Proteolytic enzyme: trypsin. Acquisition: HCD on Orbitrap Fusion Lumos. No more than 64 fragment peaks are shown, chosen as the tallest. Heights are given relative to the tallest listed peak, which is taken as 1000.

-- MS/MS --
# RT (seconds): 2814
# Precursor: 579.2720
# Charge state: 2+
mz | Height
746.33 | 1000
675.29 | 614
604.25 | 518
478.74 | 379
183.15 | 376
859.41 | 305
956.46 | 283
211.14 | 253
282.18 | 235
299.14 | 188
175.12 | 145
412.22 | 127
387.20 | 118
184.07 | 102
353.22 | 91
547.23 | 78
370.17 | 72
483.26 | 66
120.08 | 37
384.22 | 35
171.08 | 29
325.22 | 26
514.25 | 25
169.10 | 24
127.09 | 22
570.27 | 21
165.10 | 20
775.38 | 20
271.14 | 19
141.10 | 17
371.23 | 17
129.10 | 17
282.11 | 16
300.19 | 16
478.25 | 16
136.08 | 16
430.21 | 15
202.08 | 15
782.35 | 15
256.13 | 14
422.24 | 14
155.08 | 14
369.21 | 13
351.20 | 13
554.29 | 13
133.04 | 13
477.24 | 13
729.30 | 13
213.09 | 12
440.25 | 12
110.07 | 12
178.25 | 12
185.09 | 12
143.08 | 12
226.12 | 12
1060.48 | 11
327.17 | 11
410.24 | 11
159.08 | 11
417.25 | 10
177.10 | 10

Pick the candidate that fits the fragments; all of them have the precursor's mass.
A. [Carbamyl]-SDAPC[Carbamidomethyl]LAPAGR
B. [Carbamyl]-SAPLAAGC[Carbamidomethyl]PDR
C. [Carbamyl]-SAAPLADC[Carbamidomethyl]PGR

Candidate B. In terms of matched b and y ions, the counts are 2 for A, 16 for B and 10 for C.

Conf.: probable, 90%
Identified fragments: 133.04 is imm(C(cam)), 141.10 is internal AP-CO, 143.08 is internal AA, 169.10 is internal AP, 175.12 is y1, 183.15 is internal PL-CO, 184.07 is b2-H2O, 185.09 is internal PD-CO, 202.08 is b2, 211.14 is internal PL, 213.09 is internal PD, 271.14 is a3, 282.18 is internal APL, 299.14 is b3, 353.22 is internal APLA, 370.17 is y3-NH3, 384.22 is a4, 387.20 is y3, 410.24 is internal PLAAG, 412.22 is b4, 430.21 is y8^2+, 478.74 is y9^2+, 483.26 is b5, 514.25 is y10^2+, 547.23 is y4, 554.29 is b6, 570.27 is prec-H2O^2+, 604.25 is y5, 675.29 is y6, 729.30 is y7-NH3, 746.33 is y7, 859.41 is y8, 956.46 is y9